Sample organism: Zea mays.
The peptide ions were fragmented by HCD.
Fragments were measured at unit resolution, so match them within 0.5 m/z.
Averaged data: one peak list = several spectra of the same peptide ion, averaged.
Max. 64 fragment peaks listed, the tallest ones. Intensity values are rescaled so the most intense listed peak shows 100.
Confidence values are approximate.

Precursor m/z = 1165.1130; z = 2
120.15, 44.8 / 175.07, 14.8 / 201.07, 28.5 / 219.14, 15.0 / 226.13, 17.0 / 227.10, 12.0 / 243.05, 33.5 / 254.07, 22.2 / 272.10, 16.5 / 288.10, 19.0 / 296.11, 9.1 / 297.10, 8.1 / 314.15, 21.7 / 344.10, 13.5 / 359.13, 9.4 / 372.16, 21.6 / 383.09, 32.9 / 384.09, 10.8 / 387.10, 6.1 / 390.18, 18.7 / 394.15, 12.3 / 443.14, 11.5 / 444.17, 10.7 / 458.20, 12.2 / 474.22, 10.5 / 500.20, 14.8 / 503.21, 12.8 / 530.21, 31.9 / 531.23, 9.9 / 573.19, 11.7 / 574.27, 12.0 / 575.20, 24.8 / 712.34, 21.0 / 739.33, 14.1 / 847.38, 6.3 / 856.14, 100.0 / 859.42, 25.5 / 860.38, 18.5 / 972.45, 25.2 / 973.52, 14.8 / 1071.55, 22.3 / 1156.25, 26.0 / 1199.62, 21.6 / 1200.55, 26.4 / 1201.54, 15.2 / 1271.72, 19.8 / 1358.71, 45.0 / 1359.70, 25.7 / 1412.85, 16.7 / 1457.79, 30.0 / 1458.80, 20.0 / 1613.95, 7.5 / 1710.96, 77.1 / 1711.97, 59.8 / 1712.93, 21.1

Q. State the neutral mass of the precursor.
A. The m/z less the proton mass (1.00728), all multiplied by 2, is 2328.211 Da.

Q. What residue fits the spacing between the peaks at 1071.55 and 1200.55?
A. Taking the difference yields 129.00, in agreement with glutamate (E), residue mass 129.04.

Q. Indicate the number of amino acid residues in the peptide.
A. 22 residues in total.

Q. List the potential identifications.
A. ELFASAPGVVSAEVIFHTTTPR
How sure: 0.99

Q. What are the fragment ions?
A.
856.14: y(16)(2+)
1710.96: y(16)
1711.97: y(16) iso1
1358.71: y(12)
120.15: immonium F
243.05: b(2)
530.21: b(5)-H2O
1457.79: y(13)
1200.55: y(10)
1156.25: precursor-H2O(2+)
1359.70: y(12) iso1
859.42: y(7)
972.45: y(8)
575.20: y(5)
1071.55: y(9)
254.07: y(2)-H2O
372.16: b(3)-H2O
712.34: y(6)
1458.80: y(13) iso1
1271.72: y(11)
390.18: b(3)
272.10: y(2)
1201.54: y(10) iso1
973.52: y(8) iso1
175.07: y(1)
443.14: b(4)-H2O
474.22: y(4)
531.23: b(5)-H2O iso1
1613.95: y(15)

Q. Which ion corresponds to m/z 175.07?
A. m/z 175.07 corresponds to y(1), i.e. the last residue (R), charge 1+.

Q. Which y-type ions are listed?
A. y1, y2, y4, y5, y6, y7, y8, y9, y10, y11, y12, y13, y15 and y16.